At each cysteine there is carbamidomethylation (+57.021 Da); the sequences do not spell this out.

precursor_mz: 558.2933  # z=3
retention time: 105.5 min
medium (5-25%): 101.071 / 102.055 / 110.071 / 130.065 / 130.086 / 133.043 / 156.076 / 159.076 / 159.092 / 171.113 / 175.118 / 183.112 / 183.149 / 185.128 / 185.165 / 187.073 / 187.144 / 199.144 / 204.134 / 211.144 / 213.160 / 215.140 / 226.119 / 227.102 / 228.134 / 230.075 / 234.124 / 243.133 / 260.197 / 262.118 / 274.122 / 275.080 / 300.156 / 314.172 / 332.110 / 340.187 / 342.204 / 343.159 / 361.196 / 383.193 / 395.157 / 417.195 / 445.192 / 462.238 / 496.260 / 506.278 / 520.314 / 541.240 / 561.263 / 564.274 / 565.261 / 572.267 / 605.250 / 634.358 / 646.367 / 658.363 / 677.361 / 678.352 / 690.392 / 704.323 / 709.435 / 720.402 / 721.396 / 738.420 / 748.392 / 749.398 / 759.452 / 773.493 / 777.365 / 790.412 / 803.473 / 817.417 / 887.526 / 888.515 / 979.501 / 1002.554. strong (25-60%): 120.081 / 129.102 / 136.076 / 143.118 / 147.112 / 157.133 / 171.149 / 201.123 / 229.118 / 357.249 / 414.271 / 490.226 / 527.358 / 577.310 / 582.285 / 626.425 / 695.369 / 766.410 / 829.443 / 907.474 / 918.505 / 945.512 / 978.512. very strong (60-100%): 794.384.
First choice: QGPELGLALCNYPLK
Conf.: 99%
PTMs: only the fixed ones
Molecular formula: C75H121N19O22S
Calculated monoisotopic mass: 1671.8654 Da
Error: -4.4 ppm
Intensity explained: 36%
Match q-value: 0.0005
Measured neutral mass: 1671.858 Da
Order not shown by the fragments: Q1-G6
Marked peaks: a1+ = 101.071 | immonium E = 102.055 | y1-H2O+ = 129.102 | y1-NH3+ = 130.086 | immonium C(cam) = 133.043 | immonium Y = 136.076 | y1+ = 147.112 | y2+ = 260.197 | int(ELG) = 300.156 | int(PEL) = 340.187 | y3+ = 357.249 | b4-NH3+ = 395.157 | y4+ = 520.314 | b6-H2O+ = 564.274 | b6-NH3+ = 565.261 | b6+ = 582.285 | y5+ = 634.358 | b7-H2O+ = 677.361 | b7-NH3+ = 678.352 | b7+ = 695.369 | a8+ = 738.420 | b8-H2O+ = 748.392 | b8-NH3+ = 749.398 | b8+ = 766.410 | y6-NH3+ = 777.365 | y6+ = 794.384 | y7+ = 907.474 | y8+ = 978.512

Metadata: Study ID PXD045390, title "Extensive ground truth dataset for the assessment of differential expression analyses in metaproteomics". Protein cleavage by trypsin. The fragmentation method was HCD, and the measurements were made on Orbitrap Exploris 480.